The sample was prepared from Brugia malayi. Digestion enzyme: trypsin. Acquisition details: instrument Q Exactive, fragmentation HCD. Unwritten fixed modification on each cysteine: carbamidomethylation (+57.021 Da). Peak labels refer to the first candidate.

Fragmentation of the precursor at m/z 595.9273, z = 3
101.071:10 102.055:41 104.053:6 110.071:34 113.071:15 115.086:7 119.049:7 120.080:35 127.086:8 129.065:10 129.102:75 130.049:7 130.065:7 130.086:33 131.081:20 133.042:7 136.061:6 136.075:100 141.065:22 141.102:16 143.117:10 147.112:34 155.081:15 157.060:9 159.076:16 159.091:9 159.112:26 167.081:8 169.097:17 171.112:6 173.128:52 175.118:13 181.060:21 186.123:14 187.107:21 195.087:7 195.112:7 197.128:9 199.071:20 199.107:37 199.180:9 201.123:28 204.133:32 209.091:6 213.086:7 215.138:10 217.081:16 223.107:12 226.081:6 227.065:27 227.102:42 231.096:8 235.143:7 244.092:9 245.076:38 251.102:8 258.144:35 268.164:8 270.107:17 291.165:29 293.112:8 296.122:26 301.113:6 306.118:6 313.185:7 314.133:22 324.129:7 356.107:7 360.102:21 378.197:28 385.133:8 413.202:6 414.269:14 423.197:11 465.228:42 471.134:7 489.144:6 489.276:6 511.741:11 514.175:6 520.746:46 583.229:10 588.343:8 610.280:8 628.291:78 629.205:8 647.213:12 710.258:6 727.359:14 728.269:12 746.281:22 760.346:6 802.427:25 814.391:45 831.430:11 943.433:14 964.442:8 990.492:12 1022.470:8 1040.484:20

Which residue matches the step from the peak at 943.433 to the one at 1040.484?
That is a gap of 97.051, so it matches proline (P) (residue mass 97.053).

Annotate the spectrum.
147.112 y1 +K, 204.133 y2 +G, 291.165 y3 +S, 378.197 y4 +S, 465.228 y5 +S, 628.291 y6 +Y, 727.359 y7 +V, 814.391 y8 +S, 943.433 y9 +E, 1040.484 y10 +P, 520.746 y10++, 159.076 b2 +GT, 647.213 b6, 746.281 b7 +V, 129.102 y1-H2O, 130.086 y1-NH3, 186.123 y2-H2O, 187.107 y2-NH3, 610.280 y6-H2O, 1022.470 y10-H2O, 511.741 y10-H2O++, 141.065 b2-H2O, 270.107 b3-H2O, 385.133 b4-H2O, 514.175 b5-H2O, 629.205 b6-H2O, 728.269 b7-H2O, 131.081 a2, 296.122 internal PES-H2O, 314.133 internal PES, 360.102 internal DED, 413.202 internal VPES, 489.144 internal EDED, 102.055 imm E, 136.075 imm Y

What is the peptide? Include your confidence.
GTEDEDVPESVYSSSGK (99%)

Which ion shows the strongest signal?
Ion imm Y is the peak at m/z 136.075: the immonium ion of tyrosine.

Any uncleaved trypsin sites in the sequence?
No.